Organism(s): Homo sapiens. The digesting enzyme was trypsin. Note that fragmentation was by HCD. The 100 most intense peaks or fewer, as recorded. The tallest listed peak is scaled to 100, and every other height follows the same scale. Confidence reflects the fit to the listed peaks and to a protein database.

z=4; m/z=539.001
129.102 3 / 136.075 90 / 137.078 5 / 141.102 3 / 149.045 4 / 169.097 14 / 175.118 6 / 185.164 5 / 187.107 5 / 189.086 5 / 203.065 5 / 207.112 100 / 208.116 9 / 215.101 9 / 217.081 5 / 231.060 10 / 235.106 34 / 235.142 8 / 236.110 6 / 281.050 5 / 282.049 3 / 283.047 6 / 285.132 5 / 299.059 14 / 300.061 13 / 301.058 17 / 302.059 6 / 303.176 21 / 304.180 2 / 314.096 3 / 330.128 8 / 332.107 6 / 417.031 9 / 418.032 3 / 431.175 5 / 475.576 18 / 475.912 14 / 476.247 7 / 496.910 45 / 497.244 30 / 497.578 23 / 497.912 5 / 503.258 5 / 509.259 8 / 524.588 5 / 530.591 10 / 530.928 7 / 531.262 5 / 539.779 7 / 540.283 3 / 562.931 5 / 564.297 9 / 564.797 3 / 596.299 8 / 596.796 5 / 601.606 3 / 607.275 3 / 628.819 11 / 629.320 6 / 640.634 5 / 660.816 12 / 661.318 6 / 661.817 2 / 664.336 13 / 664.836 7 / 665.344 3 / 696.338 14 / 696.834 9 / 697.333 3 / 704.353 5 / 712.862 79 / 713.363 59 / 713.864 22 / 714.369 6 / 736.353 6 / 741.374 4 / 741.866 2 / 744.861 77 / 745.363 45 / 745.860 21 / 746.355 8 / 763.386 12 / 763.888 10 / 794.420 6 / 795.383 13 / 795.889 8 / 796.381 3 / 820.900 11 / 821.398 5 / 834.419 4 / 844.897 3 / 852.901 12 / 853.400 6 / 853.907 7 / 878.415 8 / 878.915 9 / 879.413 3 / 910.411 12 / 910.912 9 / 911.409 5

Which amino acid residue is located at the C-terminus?
Residue: arginine (R).

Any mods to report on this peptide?
Yes: oxidation on M11.

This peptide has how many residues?
A total of 18 residues.

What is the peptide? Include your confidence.
AYVDDTPAEQM(ox)KAEREQR
Confidence: firm
Not ruled out: none in contention

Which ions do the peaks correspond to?
immonium Y	136.075
immonium Y+i	137.078
int. PA-CO	141.102
int. PA	169.097
y1	175.118
int. VD-CO	187.107
int. DT-CO	189.086
int. DD-CO	203.065
a2	207.112
a2+i	208.116
int. VD	215.101
int. DT	217.081
int. DD	231.060
b2	235.106
b2+i	236.110
y2	303.176
y2+i	304.180
int. DDT-H2O	314.096
int. VDD	330.128
int. DDT	332.107
int. VDDT	431.175
y12³⁺	496.910
y12³⁺+i	497.244
y12³⁺+2i	497.578
y12³⁺+3i	497.912
y13³⁺	530.591
y13³⁺+i	530.928
y13³⁺+2i	531.262
y9-CH4SO²⁺	564.297
y9-CH4SO²⁺+i	564.797
y9²⁺	596.299
y9²⁺+i	596.796
y15³⁺	607.275
y10-CH4SO²⁺	628.819
y10-CH4SO²⁺+i	629.320
y10²⁺	660.816
y10²⁺+i	661.318
y10²⁺+2i	661.817
y11-CH4SO²⁺	664.336
y11-CH4SO²⁺+i	664.836
y11²⁺	696.338
y11²⁺+i	696.834
y11²⁺+2i	697.333
y12-CH4SO²⁺	712.862
y12-CH4SO²⁺+i	713.363
y12-CH4SO²⁺+2i	713.864
y12-CH4SO²⁺+3i	714.369
y12-NH3²⁺	736.353
y12²⁺	744.861
y12²⁺+i	745.363
y12²⁺+2i	745.860
y13-CH4SO²⁺	763.386
y13-CH4SO²⁺+i	763.888
y13²⁺	795.383
y13²⁺+i	795.889
y14-CH4SO²⁺	820.900
y14-CH4SO²⁺+i	821.398
y14²⁺	852.901
y14²⁺+i	853.400
y14²⁺+2i	853.907
y15-CH4SO²⁺	878.415
y15-CH4SO²⁺+i	878.915
y15-CH4SO²⁺+2i	879.413
y15²⁺	910.411
y15²⁺+i	910.912
y15²⁺+2i	911.409

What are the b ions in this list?
b2.

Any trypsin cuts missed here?
The sequence shows 2: after K12 and R15.

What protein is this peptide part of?
Bifunctional glutamate/proline--tRNA ligase (EPRS1, P07814), residues 289 to 306.

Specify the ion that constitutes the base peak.
At m/z 207.112 the ion is a2, which denotes the first 2 residues (AY), charge 1+, minus CO.